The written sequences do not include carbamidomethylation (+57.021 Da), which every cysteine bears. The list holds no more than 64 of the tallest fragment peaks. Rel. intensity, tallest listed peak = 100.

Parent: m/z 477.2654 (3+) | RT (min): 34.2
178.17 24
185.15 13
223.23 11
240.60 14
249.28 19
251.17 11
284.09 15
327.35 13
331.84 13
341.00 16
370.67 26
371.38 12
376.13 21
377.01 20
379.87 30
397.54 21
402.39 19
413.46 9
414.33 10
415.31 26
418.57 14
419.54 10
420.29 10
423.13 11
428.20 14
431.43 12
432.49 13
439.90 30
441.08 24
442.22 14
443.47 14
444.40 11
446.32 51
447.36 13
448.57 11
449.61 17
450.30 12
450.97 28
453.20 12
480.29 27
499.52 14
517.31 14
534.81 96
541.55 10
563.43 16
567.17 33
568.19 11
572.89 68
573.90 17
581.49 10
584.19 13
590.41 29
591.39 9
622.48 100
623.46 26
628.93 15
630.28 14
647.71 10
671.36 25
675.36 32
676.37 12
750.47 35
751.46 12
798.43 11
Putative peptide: HILVATDLSPHAR
P(correct): 0.85
Lower-ranked matches: another sequence or form (0.15)
Modified residues: none; Molecular formula: C63H104N20O18; Calculated monoisotopic mass: 1428.7837 Da; Mass error: -6.5 ppm; Backbone bonds with an ion: 4 of 12; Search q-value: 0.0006; From protein: Universal stress protein family (PP_2648, Q88JK1); Residues: 24-36; Neutral mass: 1428.774 Da; Residues whose order the peaks leave open: H1-I2, L3-D7, P10-R13
Peak identities:
ion	m/z
b(7)	750.47
y(5)	567.17
y(11)^2	590.41
y(4)	480.29
y(6)^2	341.00
b(8)^2	432.49
b(7)+i	751.46
b(2)	251.17
y(5)+i	568.19

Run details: Derived from Pseudomonas putida KT2440. The study identifies proteins interacting with the PHA granule phasin PhaF in Pseudomonas putida KT2440 by His6-PhaF pull-down compared with no-bait controls on Ni-Sepharose. Separately, the PHA granule-associated proteome was determined using granules isolated by glycerol or sucrose gradient methods from cells grown under nitrogen-limited, PHA-accumulating conditions. Digest: trypsin. How were the spectra acquired? On LTQ Orbitrap Velos, using CID. Fragments were measured at unit resolution, so match them within 0.5 m/z.